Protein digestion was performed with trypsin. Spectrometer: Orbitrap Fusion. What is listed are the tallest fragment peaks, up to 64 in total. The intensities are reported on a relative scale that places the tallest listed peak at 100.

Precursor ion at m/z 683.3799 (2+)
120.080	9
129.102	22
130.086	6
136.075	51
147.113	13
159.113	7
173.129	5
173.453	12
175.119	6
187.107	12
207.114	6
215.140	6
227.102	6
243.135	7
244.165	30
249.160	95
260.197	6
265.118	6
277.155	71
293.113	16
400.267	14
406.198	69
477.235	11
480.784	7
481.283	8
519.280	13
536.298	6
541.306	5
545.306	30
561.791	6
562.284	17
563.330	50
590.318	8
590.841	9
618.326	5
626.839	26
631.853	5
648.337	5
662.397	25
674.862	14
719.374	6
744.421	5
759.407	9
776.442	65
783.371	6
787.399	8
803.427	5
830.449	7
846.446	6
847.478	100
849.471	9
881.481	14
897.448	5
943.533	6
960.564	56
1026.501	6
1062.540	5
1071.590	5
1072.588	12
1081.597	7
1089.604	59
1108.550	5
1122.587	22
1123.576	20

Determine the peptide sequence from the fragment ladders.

Precursor record: m/z 683.3799 | charge 2+ | neutral mass 1364.745 Da.

y ladder, starting at 19.018 for water plus a proton, read from the C-terminus:
y1 147.113: +128.095 = K
y2 244.165: +97.052 = P
y3 400.267: +156.102 = R
y4 563.330: +163.063 = Y
y5 662.397: +99.067 = V
y6 776.442: +114.045 = N
y7 847.478: +71.036 = A
y8 960.564: +113.086 = L/I
y9 1089.604: +129.040 = E
The gap from the last y ion to the whole peptide (MH+) is 276.15, which corresponds to maybe L/I + Y; order not shown

The b series is read from the N-terminus and starts from a proton (1.007):
b2 277.155: +276.148 = maybe L/I + Y; order not shown
b3 406.198: +129.043 = E
b4 519.280: +113.082 = L/I
b5 590.318: +71.038 = A
b7 803.427: +213.109 = maybe G + R, or N + V; order not shown
b9 1122.587: +319.160 = maybe R + Y; order not shown
From the last b ion to the whole peptide (MH+ - H2O): 225.15 = maybe K + P; order not shown

Sequence with mass gaps: (276.148 Da)ELANVYRPK. L = Leu or Ile.

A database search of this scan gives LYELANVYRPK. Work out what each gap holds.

Gap 276.148 -> LY (276.147)
Total: 1364.745 Da calculated, 1364.745 Da from the precursor.

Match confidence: 0.99
Assignments:
y1+: 147.11
y2+: 244.17
y3+: 400.27
y4+: 563.33
y5+: 662.40
y6+: 776.44
y7+: 847.48
y8+: 960.56
y8++: 480.78
y9+: 1089.60
y9++: 545.31
y10++: 626.84
b2+: 277.16
b3+: 406.20
b4+: 519.28
b5+: 590.32
b7+: 803.43
b9+: 1122.59
y1-H2O+: 129.10
y1-NH3+: 130.09
y7-NH3+: 830.45
y8-NH3+: 943.53
y9-H2O+: 1071.59
y9-H2O++: 536.30
y10-NH3++: 618.33
a2+: 249.16
precursor-NH3++: 674.86
int EL-CO: 215.14
int EL: 243.14
int YE-CO: 265.12
int YE: 293.11
int YELA: 477.24
imm. Y: 136.08
y8++ M+1: 481.28